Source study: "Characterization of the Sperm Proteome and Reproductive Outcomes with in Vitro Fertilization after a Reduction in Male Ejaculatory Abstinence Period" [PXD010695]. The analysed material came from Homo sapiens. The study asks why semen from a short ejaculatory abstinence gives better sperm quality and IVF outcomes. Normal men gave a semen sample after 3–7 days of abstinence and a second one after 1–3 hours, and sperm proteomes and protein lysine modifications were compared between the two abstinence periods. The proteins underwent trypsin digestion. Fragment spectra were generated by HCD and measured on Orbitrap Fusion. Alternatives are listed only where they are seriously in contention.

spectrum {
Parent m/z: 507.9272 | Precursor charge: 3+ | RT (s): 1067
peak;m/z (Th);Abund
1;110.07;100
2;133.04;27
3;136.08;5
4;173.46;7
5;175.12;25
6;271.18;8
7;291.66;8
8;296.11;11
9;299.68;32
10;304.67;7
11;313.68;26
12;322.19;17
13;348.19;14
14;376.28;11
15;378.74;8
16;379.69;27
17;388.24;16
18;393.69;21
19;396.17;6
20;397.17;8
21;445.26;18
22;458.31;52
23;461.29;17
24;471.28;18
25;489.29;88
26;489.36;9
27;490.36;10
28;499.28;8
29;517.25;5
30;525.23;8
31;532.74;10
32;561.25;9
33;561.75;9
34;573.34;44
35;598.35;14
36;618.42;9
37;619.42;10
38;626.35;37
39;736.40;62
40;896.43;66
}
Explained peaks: 110.07: H immonium, 133.04: C(cam) immonium, 136.08: Y immonium, 175.12: y1, 271.18: y2-NH3, 304.67: b4-H2O²⁺, 313.68: b4²⁺, 388.24: b2, 393.69: b5²⁺, 458.31: y4, 461.29: a3, 471.28: b3-H2O, 489.29: b3, 517.25: y8²⁺, 532.74: b7²⁺, 561.25: b8²⁺, 561.75: b8²⁺ iso1, 573.34: y5, 598.35: a4, 626.35: b4, 736.40: y6, 896.43: y7
Putative IDs:
1) [TMT6plex]-GTTHC[Carbamidomethyl]YDGLLR | 99%
Mods: a TMT 6/10/11-plex tag on the N-terminus and carbamidomethylation on C5 | Elemental formula: C62[13C]4H105N18[15N]O20S | Bond coverage: 8 of 10 | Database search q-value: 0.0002 | Protein: CD177 antigen (CD177, Q8N6Q3) | Organism: Homo sapiens | Observed mass: 1520.760 Da | Order not shown by the fragments: G1-T2